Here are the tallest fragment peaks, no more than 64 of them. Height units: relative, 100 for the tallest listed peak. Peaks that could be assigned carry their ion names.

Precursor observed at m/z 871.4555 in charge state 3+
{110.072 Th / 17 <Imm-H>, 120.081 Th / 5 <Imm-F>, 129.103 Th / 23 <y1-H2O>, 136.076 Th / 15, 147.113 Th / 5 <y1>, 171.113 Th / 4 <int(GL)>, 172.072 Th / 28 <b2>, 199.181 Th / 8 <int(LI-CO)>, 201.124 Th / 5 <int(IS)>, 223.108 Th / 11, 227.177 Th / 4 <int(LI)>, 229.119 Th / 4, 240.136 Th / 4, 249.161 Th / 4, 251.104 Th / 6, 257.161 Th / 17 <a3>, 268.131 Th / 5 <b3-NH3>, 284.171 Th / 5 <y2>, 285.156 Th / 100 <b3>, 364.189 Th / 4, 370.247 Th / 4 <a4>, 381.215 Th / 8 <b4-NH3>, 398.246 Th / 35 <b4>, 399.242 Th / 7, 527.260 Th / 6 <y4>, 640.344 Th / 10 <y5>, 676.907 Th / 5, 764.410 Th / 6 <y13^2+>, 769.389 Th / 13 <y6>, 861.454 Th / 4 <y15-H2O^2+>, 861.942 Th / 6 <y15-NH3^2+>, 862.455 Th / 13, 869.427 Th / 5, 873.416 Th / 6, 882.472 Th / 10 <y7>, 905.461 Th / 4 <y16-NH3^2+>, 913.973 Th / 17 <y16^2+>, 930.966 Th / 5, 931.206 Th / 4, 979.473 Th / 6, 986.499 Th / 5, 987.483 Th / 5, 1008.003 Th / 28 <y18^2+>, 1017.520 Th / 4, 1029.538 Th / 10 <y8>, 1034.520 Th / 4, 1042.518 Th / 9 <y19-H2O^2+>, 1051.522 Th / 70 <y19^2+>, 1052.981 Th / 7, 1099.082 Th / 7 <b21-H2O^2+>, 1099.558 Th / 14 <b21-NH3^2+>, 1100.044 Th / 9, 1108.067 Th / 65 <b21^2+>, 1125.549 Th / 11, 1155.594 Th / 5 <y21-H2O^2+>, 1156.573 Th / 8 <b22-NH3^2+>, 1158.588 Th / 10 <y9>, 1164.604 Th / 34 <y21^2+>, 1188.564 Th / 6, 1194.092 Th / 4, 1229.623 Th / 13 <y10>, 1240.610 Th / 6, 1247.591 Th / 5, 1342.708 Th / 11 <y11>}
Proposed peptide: NGLIISGMSPDGKLAEFIELENHK
Confidence: 99%
Close rivals: none close
Calculated mass: 2611.3316 Da | Precursor mass error: +5.0 ppm | Bonds covered: 18 of 23 | Neutral mass: 2611.345 Da

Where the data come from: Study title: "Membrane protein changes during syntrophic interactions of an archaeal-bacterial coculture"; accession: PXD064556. Organisms in this study: Nitratidesulfovibrio vulgaris str. Hildenborough and Methanococcus maripaludis S2. The sample: treatment: monoculture; material: whole cells; medium: CCMA medium, anaerobic, 37 °C; time: stationary phase. Digested with trypsin. Data were collected with HCD fragmentation on Orbitrap Exploris 480.